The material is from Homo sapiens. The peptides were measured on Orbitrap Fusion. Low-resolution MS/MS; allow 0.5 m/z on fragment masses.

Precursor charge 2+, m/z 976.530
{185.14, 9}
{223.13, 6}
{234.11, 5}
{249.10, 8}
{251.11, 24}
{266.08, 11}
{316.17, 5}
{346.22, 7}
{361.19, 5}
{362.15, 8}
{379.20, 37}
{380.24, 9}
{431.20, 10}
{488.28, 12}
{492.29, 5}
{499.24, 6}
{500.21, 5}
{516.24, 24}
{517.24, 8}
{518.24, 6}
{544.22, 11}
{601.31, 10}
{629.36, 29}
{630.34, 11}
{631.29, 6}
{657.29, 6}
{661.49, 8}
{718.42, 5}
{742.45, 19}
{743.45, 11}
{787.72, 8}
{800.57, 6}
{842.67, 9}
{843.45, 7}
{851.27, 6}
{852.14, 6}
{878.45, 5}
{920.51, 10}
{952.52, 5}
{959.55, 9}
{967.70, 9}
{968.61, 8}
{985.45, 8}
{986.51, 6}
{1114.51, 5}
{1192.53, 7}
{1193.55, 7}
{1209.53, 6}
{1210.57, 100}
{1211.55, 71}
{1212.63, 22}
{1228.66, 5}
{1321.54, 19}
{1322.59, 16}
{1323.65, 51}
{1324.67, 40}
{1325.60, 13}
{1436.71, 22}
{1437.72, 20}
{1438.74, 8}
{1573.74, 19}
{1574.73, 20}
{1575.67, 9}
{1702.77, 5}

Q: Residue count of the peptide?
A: Residue count: 18.

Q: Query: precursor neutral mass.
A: Take the m/z, subtract 1.00728, multiply what remains by 2, and you get 1951.045 Da.

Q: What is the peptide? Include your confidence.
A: IHQHILPQGQGMLSGIGR(+10)
Match probability: 98%
Competing matches: none close

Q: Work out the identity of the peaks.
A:
ion	m/z
y1 +R(+10)	185.14
y8	800.57
y10 +GQ	985.45
y12 +PQ	1210.57
y13 +L	1323.65
y14 +I	1436.71
y15 +H	1573.74
y15^2+	787.72
b2 +IH	251.11
b3 +Q	379.20
b4 +H	516.24
b5 +I	629.36
b6 +L	742.45
b11	1209.53
y16-H2O^2+	842.67
b2-NH3	234.11
b3-H2O	361.19
b3-NH3	362.15
a2	223.13
a4	488.28
a5	601.31
precursor-H2O^2+	967.70
b3 isotope	380.24
b4 isotope	517.24
b5 isotope	630.34
y10 isotope	986.51
y12 isotope	1211.55
y13 isotope	1324.67
y14 isotope	1437.72
y15 isotope	1574.73

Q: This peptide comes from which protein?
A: Nuclear pore complex protein Nup133 (NUP133, Q8WUM0), residues 240 to 257.